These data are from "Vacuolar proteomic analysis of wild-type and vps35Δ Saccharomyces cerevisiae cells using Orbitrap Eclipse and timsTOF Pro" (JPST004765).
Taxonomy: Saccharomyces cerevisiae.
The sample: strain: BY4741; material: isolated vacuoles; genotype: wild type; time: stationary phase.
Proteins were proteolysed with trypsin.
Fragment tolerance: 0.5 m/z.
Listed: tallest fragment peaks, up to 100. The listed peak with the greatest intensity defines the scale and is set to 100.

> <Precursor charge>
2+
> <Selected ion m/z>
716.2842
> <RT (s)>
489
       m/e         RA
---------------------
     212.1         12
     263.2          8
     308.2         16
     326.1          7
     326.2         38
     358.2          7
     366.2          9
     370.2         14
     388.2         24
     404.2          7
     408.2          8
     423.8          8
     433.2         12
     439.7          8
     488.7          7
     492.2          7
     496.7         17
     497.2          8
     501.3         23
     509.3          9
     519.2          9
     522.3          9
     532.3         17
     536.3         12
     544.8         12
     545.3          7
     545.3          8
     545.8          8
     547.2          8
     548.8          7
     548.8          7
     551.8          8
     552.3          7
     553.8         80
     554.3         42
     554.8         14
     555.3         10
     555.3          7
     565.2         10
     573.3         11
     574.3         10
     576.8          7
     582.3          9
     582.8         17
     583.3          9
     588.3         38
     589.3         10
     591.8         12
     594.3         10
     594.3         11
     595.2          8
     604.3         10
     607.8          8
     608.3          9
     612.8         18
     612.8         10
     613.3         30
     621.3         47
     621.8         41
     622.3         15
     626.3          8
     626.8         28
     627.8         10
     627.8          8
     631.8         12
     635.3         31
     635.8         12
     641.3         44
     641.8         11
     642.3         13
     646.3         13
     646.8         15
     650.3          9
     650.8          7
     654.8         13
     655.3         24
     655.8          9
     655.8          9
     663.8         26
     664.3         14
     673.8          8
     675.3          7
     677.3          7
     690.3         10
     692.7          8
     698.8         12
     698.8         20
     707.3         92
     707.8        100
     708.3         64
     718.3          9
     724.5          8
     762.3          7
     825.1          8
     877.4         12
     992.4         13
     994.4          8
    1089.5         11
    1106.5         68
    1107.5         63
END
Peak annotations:
326.2,y3
555.3,y5
388.2,b3
501.3,b4
588.3,b5
675.3,b6
762.3,b7
877.4,b8
992.4,b9
1106.5,b10
553.8,b10^2
308.2,y3-18
370.2,b3-18
1089.5,b10-17
707.3,parent-18^2
589.3,b5 iso1
Peptide: YSHLSSSDDNYGS
Reliability: 0.99
PTMs: none; Monoisotopic mass: 1430.5586 Da; Cleavages seen: 8 of 12; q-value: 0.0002; Taxon: Saccharomyces cerevisiae; Termini: one end was not made by the enzyme; Stretches of unproven order: Y1-H3, Y11-S13